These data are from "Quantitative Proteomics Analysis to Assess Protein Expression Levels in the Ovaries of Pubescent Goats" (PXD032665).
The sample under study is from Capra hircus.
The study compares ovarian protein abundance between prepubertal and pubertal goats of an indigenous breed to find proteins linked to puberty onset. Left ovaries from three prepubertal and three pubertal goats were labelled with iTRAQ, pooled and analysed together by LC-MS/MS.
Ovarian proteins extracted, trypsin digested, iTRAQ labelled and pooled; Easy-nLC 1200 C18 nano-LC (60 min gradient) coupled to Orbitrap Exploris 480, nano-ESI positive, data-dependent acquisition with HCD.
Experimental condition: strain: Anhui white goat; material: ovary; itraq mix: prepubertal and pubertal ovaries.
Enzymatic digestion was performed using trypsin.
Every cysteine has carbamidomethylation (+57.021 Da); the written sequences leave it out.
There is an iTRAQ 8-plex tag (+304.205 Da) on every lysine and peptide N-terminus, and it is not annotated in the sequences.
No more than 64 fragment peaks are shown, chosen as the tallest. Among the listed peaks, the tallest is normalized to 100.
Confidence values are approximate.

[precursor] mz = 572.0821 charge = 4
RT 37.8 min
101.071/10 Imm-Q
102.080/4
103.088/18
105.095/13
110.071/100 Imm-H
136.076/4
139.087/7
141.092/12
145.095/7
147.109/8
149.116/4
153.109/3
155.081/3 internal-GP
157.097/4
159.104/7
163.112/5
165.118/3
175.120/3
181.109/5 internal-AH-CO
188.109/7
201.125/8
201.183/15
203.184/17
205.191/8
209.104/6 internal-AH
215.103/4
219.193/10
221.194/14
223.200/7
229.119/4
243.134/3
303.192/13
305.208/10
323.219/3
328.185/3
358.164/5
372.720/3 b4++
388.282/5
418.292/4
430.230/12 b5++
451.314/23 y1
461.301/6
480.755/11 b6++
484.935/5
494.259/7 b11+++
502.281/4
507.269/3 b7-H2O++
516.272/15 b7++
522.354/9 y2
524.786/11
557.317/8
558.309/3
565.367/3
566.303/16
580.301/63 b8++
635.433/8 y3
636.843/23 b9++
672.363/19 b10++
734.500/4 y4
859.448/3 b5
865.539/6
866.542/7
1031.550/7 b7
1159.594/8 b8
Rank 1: RGPEDTAQLAHAVLAK (confidence 0.99)
Mods: only the fixed ones; Theoretical neutral mass: 2284.3113 Da; Matched intensity: 52%; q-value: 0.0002; Neutral mass: 2284.299 Da; Order not fixed by the main ion series: R1-E4